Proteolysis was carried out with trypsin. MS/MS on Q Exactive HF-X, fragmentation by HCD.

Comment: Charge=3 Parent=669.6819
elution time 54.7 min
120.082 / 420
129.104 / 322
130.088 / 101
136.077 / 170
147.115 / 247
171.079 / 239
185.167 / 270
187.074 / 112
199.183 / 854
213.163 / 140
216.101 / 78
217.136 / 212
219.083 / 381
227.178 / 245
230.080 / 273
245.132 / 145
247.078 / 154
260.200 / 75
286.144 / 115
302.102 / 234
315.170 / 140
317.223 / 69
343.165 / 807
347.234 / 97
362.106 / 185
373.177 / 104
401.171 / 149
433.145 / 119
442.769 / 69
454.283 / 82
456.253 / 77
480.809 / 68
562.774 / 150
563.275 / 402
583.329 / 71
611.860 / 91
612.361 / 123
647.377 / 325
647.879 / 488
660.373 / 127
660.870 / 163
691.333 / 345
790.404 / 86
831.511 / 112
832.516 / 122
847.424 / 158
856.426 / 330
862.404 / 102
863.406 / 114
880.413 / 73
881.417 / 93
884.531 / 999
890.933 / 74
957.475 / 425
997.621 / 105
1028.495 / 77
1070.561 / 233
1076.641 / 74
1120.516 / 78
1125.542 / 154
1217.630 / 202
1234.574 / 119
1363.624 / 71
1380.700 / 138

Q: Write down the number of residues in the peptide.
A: The peptide is 18 residues long.

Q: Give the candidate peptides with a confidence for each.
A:
1. LLGEDVYFLTGTDEHGLK - very strong

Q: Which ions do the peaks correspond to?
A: 120.08 immonium F, 129.10 y1-H2O, 130.09 y1-NH3, 136.08 immonium Y, 147.12 y1, 199.18 a2, 227.18 b2, 260.20 y2, 302.10 int(GED), 317.22 y3, 401.17 int(GEDV), 454.28 y4, 583.33 y5, 790.40 b7, 856.43 y8, 890.93 y16++, 957.48 y9, 1070.56 y10, 1217.63 y11, 1380.70 y12
Probable second peptide in the scan: NDLIPNLVNTVK/2 at m/z 670.39, with 230.08 b2, 343.17 b3, 347.23 y3, 456.25 b4, 884.53 y8, 997.62 y9